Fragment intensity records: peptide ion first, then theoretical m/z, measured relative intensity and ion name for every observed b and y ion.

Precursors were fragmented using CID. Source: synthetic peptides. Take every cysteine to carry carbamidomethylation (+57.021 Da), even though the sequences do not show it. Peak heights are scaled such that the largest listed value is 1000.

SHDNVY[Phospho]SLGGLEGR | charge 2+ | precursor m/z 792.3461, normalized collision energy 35
225.098 100 b2+
232.140 80 y2+
340.125 140 b3+
361.183 130 y3+
394.717 30 y8++
442.153 10 b7++
454.168 170 b4+
474.267 70 y4+
498.695 10 b8++
516.232 10 y9++
527.206 20 b9++
531.289 230 y5+
553.237 350 b5+
555.716 20 b10++
565.766 60 y10++
588.310 800 y6+
612.258 10 b11++
622.787 20 y11++
676.780 40 b12++
680.301 30 y12++
701.394 200 y7+
705.290 50 b13++
748.830 250 y13++
788.426 60 y8+
796.266 20 b6+
883.298 80 b7+
996.382 270 b8+
1031.456 1000 y9+
1053.404 160 b9+
1110.425 80 b10+
1130.524 310 y10+
1223.509 150 b11+
1244.567 490 y11+
1352.552 200 b12+
1359.594 730 y12+
1409.573 50 b13+

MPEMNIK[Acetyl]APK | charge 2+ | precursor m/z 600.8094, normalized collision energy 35
229.101 70 b2+
244.166 180 y2+
299.700 310 y5++
315.203 150 y3+
356.721 90 y6++
358.143 170 b3+
422.241 10 y7++
443.712 70 b7++
479.230 120 b8++
485.308 300 y4+
486.763 360 y8++
489.184 50 b4+
527.757 110 b9++
535.289 1000 y9++
712.435 200 y6+
716.311 60 b6+
843.476 260 y7+
886.416 120 b7+
957.453 200 b8+
972.518 240 y8+
1054.506 190 b9+
1069.571 180 y9+

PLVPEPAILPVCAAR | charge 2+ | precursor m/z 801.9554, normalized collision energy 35
310.213 180 b3+
477.224 20 y4+
534.305 270 y10++
536.308 130 b5+
576.292 10 y5+
598.826 10 y11++
647.353 1000 y12++
673.345 320 y6+
696.887 260 y13++
704.398 80 b7+
753.429 20 y14++
786.429 270 y7+
817.482 50 b8+
899.513 90 y8+
930.566 80 b9+
970.550 30 y9+
1067.603 510 y10+
1126.687 10 b11+
1196.646 20 y11+
1293.698 900 y12+
1392.767 20 y13+